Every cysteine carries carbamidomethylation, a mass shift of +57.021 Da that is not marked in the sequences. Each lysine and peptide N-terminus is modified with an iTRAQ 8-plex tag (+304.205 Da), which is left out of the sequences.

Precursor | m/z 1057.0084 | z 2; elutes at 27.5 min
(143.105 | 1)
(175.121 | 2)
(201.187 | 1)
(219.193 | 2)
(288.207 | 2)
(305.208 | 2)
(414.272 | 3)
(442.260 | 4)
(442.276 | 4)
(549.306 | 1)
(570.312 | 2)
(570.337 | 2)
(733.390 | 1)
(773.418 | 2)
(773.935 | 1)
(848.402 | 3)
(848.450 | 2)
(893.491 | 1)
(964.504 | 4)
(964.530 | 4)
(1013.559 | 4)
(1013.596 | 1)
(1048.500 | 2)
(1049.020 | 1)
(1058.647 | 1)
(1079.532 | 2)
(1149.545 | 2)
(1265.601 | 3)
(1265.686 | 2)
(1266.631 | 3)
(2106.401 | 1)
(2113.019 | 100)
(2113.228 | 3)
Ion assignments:
175.121: y1
288.207: y2
893.491: y8
964.530: y9
442.276: b1
570.337: b2
733.390: b3
1149.545: b6
414.272: a1
First choice: HQYDWDAATTANFLR
Probability: 99%
Mass error: -14.6 ppm; Matched intensity: 13%; Bond coverage: 7 of 14; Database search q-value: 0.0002; Order taken from the database: D4-D6, A8-F13

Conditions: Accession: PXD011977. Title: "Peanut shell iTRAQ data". Species of origin: Arachis hypogaea. Sample details: run type: fraction series; material: shell; extract: high-pH reversed-phase peptide fraction; itraq channels: mixed treatment conditions. The digesting enzyme was trypsin. Run on TripleTOF 5600.